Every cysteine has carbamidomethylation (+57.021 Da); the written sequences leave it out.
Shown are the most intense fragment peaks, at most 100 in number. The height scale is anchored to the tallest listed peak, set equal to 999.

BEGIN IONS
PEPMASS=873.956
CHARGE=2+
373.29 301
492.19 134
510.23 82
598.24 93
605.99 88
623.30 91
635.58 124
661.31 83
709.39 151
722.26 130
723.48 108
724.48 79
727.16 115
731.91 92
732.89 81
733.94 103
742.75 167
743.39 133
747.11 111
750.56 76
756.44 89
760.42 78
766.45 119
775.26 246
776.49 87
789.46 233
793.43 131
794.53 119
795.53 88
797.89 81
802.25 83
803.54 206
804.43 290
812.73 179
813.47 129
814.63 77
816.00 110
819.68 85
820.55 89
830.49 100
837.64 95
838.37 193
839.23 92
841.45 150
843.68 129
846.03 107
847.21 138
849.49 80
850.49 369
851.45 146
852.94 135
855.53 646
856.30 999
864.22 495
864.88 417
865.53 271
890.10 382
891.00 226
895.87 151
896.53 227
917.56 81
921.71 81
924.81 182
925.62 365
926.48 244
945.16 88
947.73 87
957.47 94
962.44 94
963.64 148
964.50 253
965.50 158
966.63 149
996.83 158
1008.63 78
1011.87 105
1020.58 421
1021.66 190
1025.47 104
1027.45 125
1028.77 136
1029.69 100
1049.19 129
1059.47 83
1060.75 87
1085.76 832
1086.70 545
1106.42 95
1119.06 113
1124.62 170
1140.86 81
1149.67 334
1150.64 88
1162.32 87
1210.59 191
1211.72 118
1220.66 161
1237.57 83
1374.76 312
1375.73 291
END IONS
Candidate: VYYTAEGLGAVLHPEK
Confidence: 99%
Modified residues: none
Molecular formula: C81H123N19O24
Calculated mass: 1745.8988 Da
Explained intensity: 24%
Cleavages seen: 10 of 15
Organism: Chlamydomonas reinhardtii
Precursor neutral mass: 1745.897 Da
Order taken from the database: V1-T4, P14-K16
Peak assignments: 373.29 = y3+ +PEK; 510.23 = y4+ +H; 623.30 = y5+ +L; 793.43 = y7+ +AV; 850.49 = y8+ +G; 963.64 = y9+ +L; 1020.58 = y10+ +G; 1149.67 = y11+ +E; 1220.66 = y12+ +A; 598.24 = b5+; 1025.47 = b10+; 1124.62 = b11+ +V; 1374.76 = b13+ +LH; 709.39 = b6-H2O+; 766.45 = b7-H2O+; 1008.63 = b10-NH3+; 756.44 = a7+; 864.88 = prec-H2O++; 851.45 = y8+ isotope; 1021.66 = y10+ isotope; 1150.64 = y11+ isotope; 1375.73 = b13+ isotope

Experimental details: Sample origin: Chlamydomonas reinhardtii. The sample: run type: fraction series; strain: UTEX 2337 (cell wall-less); material: whole cells; extract: nuclear extract (CelLytic PN kit); method: size exclusion fractionation (BioSep-SEC-s4000), Orbitrap Fusion; fraction: 14. The peptides come from proteins digested with trypsin. The fragment scans are low resolution (about ±0.5 m/z).